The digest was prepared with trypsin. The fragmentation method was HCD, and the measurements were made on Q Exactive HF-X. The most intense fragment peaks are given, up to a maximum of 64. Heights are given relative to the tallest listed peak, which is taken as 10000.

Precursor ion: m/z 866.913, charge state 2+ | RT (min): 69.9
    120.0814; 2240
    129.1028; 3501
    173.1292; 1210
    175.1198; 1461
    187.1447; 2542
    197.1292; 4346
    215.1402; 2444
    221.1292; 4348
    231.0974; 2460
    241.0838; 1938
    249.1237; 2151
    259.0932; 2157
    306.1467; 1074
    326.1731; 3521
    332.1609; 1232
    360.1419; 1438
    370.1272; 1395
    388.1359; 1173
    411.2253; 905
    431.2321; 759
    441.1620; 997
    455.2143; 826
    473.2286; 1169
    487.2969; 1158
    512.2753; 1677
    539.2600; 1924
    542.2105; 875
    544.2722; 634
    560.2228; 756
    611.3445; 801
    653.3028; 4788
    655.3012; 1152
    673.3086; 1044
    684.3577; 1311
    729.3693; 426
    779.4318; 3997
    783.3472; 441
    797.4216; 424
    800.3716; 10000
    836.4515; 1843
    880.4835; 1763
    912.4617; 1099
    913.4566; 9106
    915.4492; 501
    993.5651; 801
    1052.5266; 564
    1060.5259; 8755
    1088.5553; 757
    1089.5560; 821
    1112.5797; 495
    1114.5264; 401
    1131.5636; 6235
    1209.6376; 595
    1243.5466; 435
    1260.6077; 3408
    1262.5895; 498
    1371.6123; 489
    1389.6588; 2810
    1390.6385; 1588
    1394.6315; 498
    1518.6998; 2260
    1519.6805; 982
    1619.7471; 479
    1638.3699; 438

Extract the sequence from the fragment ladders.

The uncharged mass of the precursor at m/z 866.913 (2+) is 1731.811 Da.

Reading the y ions from the C-terminus, with water plus a proton (19.018) as the start:
y1 175.1198: +156.1020 = R
y(n) 539.2600: +364.1402 = residues left unassigned
y(n) 653.3028: +114.0428 = N
y(n) 800.3716: +147.0688 = F
y(n) 913.4566: +113.0850 = L/I
y(n) 1060.5259: +147.0693 = F
y(n) 1131.5636: +71.0377 = A
y(n) 1260.6077: +129.0441 = E
y(n) 1389.6588: +129.0511 = E
y(n) 1518.6998: +129.0410 = E
y(n) 1619.7471: +101.0473 = T
Step from the last y ion to MH+: 113.07 = L/I

b series read N-terminus first; origin at a proton (1.007):
b2 215.1402: +214.1329 = a gap (could be L/I + T, in either order)
b4 473.2286: +258.0884 = perhaps E + E
b6 673.3086: +200.0800 = a gap (could be A + E, or C + P, in either order)

These steps get as far as LTEEEAFLFN[364.1402]R, leaving the gaps open. Each L may be isoleucine.

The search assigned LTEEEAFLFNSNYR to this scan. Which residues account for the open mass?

SNY weighs 364.138, for the gap of 364.1402.
The peptide's calculated mass is 1731.810 Da.

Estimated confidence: 99%
Fragment matches: y6 at 800.3716; y7 at 913.4566; y8 at 1060.5259; y9 at 1131.5636; y5 at 653.3028; b2-H2O at 197.1292; b3-H2O at 326.1731; y10 at 1260.6077; y11 at 1389.6588; a2 at 187.1447; internal TE at 231.0974; b2 at 215.1402; y12 at 1518.6998; imm. F at 120.0814; internal EE at 259.0932; internal EE-H2O at 241.0838; y4 at 539.2600; y1 at 175.1198; internal TEE at 360.1419; internal EEE-H2O at 370.1272; internal EEE at 388.1359; b4 at 473.2286; b6-H2O at 655.3012; b6 at 673.3086; b4-H2O at 455.2143; b8-H2O at 915.4492; y13 at 1619.7471; y6-NH3 at 783.3472